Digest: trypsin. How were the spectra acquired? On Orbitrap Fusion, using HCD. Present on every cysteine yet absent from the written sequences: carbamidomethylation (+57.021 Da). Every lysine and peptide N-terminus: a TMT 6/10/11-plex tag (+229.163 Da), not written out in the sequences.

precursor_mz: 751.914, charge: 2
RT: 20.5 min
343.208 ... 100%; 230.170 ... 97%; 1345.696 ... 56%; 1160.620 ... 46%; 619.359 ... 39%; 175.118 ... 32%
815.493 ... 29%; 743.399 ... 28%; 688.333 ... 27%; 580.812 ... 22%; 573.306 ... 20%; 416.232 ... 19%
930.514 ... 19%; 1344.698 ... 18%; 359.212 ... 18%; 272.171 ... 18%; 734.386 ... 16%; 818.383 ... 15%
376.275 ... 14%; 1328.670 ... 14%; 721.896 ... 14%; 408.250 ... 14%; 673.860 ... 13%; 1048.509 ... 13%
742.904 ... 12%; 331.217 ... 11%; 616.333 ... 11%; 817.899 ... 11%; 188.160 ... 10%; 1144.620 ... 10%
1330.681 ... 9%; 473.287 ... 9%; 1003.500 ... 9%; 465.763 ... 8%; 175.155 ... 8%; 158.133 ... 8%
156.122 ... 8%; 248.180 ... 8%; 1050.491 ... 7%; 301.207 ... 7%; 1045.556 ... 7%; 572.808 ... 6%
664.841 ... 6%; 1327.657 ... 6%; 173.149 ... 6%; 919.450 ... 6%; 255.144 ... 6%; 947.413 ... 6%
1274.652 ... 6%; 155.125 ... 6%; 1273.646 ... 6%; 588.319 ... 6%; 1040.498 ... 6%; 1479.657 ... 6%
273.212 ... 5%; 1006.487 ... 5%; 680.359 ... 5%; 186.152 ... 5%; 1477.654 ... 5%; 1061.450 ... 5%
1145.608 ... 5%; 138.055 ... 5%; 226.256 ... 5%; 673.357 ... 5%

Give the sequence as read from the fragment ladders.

The neutral mass is 1501.813 Da for the 2+ precursor at m/z 751.914.

The y ions, taken from the C-terminus, build up from water plus a proton (19.018):
y1 175.118: +156.100 = R
y2 272.171: +97.053 = P
y3 343.208: +71.037 = A
y5 815.493: +472.285 = a gap that may be D + K(+229.16) (this step gives no order)
y6 930.514: +115.021 = D
y7 1045.556: +115.042 = D
y8 1144.620: +99.064 = V
End of the y ladder to MH+: 358.20 = E with the terminal +229.16

The b series goes from the N-terminus, and its starting value is a proton (1.007):
b1 359.212: +358.205 = E with the terminal +229.16
b3 573.306: +214.094 = a gap that may be D + V (this step gives no order)
b4 688.333: +115.027 = D
b6 1160.620: +472.287 = a gap that may be D + K(+229.16) (this step gives no order)
From the last b ion up to MH+ less water: 324.19 = residues left unassigned

These singly charged ions give only part of the sequence: EVDD<472.287>APR.

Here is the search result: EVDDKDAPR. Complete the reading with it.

K(+229.16)D accounts for the 472.287 gap (calc. 472.285).
The whole peptide comes to 1501.814 Da, against 1501.813 measured.

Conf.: very high
Fragment assignments: y3 = 343.208; cleaved tag = 230.170; b6 = 1160.620; y1 = 175.118; y5 = 815.493; precursor-NH3^2 = 743.399; b4 = 688.333; b6^2 = 580.812; b3 = 573.306; y6 = 930.514; b1 = 359.212; y2 = 272.171; y5^2 = 408.250; precursor-H2O^2 = 742.904; a1 = 331.217; b7^2 = 616.333; y8 = 1144.620; internal DK = 473.287; y6^2 = 465.763; y7 = 1045.556; y8^2 = 572.808; y2-NH3 = 255.144; internal DDK = 588.319